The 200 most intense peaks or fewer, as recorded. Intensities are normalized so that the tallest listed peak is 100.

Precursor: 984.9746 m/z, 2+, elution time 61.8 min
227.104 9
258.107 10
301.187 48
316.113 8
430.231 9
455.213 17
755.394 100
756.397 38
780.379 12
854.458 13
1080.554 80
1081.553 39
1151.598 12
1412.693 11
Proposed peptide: VEGEAASSSAPEVPVEEPGK (probable)
Modified residues: none
Formula: C83H133N21O34
Mass error: +1.2 ppm
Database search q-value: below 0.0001
Protein: Flagellar radial spoke protein 4 (RSP4, Q01656)
Species: Chlamydomonas reinhardtii
Observed mass: 1967.935 Da
Residues the ladder does not order: V1-A6, P11-E12, P14-E16, P18-K20
Peak assignments: 227.104 internal PE, 258.107 internal GEA, 301.187 y(3)+, 316.113 internal EGE, 430.231 y(4)+, 455.213 internal PVEE, 755.394 y(7)+, 756.397 y(7)+ M+1, 854.458 y(8)+, 1080.554 y(10)+, 1081.553 y(10)+ M+1, 1151.598 y(11)+, 1412.693 y(14)+

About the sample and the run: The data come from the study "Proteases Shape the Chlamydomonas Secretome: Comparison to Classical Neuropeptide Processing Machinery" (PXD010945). Sample origin: Chlamydomonas reinhardtii. The peptides come from proteins digested with trypsin. Instrument = Orbitrap Fusion.